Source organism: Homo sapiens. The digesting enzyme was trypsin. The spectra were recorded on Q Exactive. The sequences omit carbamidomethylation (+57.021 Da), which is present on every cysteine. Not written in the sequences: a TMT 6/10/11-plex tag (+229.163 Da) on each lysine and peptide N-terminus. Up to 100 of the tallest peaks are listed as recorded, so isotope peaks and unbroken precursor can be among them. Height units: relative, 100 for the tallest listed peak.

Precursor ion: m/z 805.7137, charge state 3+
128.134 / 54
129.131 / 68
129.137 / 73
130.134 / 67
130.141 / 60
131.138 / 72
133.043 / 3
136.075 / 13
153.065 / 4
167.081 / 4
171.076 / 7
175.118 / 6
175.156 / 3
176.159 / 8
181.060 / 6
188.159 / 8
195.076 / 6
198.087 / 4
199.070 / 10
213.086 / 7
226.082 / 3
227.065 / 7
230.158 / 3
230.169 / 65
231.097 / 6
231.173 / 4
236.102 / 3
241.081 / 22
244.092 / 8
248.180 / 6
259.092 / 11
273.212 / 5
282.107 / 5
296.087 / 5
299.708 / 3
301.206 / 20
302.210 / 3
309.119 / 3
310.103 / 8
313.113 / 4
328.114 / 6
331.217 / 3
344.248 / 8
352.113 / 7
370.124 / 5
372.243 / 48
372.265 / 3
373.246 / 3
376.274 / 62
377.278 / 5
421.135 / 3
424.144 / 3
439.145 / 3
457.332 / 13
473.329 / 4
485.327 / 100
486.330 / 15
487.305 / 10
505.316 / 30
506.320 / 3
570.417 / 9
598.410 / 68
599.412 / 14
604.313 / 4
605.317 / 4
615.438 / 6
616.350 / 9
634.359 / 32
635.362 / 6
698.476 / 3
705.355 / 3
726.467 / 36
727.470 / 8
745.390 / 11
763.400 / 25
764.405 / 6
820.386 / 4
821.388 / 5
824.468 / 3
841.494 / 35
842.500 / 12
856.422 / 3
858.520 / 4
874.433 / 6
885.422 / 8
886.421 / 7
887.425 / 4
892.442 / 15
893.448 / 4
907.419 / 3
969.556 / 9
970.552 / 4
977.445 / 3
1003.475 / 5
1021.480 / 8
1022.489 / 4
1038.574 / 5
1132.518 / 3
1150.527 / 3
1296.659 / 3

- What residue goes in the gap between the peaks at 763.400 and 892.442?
  The gap equals 129.042 and corresponds to glutamate (E), which has a residue mass of 129.043.

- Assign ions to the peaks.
  376.274 (y1) | 505.316 (y2) | 634.359 (y3) | 763.400 (y4) | 892.442 (y5) | 1021.480 (y6) | 1150.527 (y7) | 301.206 (b1) | 372.243 (b2) | 485.327 (b3) | 598.410 (b4) | 726.467 (b5) | 841.494 (b6) | 969.556 (b7) | 487.305 (y2-H2O) | 616.350 (y3-H2O) | 745.390 (y4-H2O) | 874.433 (y5-H2O) | 1003.475 (y6-H2O) | 1132.518 (y7-H2O) | 824.468 (b6-NH3) | 1038.574 (b8-H3PO4) | 1296.659 (b10-H3PO4) | 273.212 (a1) | 344.248 (a2) | 457.332 (a3) | 570.417 (a4) | 698.476 (a5) | 231.097 (internal EE-CO) | 241.081 (internal EE-H2O) | 244.092 (internal QD) | 259.092 (internal EE) | 230.169 (intact tag) | 128.134 (tag reporter) | 129.131 (tag reporter) | 129.137 (tag reporter) | 130.134 (tag reporter) | 130.141 (tag reporter) | 131.138 (tag reporter) | 231.173 (intact tag isotope) | 302.210 (b1 isotope) | 373.246 (b2 isotope) | 377.278 (y1 isotope) | 486.330 (b3 isotope) | 506.320 (y2 isotope) | 599.412 (b4 isotope) | 635.362 (y3 isotope) | 727.470 (b5 isotope) | 764.405 (y4 isotope) | 842.500 (b6 isotope) | 893.448 (y5 isotope) | 970.552 (b7 isotope) | 1022.489 (y6 isotope)

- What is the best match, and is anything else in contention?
  AALIQDQS(+79.97)EEEEEEEK
Probability correct: 0.99
Alternatives: nothing close

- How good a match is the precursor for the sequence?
  +2.0 ppm, based on a calculated m/z of 805.7121.